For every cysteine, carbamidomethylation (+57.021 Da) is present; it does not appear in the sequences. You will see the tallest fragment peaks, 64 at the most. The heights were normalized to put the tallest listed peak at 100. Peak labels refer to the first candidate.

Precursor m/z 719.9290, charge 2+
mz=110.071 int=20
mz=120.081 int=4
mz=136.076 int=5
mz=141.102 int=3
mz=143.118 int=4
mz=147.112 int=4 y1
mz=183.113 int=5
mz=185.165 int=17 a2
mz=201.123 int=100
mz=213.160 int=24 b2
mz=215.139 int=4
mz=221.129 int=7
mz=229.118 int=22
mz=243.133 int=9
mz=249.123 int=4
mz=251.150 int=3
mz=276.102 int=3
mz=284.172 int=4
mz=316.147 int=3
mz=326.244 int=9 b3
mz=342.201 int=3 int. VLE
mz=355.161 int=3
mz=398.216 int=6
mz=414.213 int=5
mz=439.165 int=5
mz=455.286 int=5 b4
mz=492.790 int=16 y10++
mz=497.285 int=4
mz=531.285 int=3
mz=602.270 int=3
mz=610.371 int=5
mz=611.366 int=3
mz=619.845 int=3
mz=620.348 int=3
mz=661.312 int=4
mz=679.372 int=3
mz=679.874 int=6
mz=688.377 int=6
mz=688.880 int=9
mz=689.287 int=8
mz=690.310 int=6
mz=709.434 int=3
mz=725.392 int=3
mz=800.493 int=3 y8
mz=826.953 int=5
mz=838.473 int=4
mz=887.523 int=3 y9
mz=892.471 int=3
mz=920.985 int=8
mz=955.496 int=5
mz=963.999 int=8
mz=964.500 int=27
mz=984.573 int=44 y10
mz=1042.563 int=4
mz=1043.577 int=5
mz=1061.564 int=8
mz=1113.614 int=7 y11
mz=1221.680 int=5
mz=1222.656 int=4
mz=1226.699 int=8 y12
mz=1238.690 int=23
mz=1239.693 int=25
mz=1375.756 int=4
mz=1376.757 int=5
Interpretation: LVLEPSGADIALLK [90%]
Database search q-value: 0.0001; Precursor neutral mass: 1437.843 Da
Likely interfering peptide: DLSGMYIHPVGFEVLVNHK, 3+, precursor 719.04. Ions: b2 (229.118); y2 (284.172); y3 (398.216); y4 (497.285); y5 (610.371); y6 (709.434); y7 (838.473); y9 (1042.563); y11 (1238.690); y12 (1375.756)

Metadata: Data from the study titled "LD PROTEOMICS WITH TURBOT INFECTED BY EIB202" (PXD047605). The sample was prepared from Scophthalmus maximus. Sample conditions: material: liver lipid droplets; time: 48 hours post-injection; treatment: PBS injection (control). Digestion: trypsin. Instrument = Q Exactive HF; fragmentation = HCD.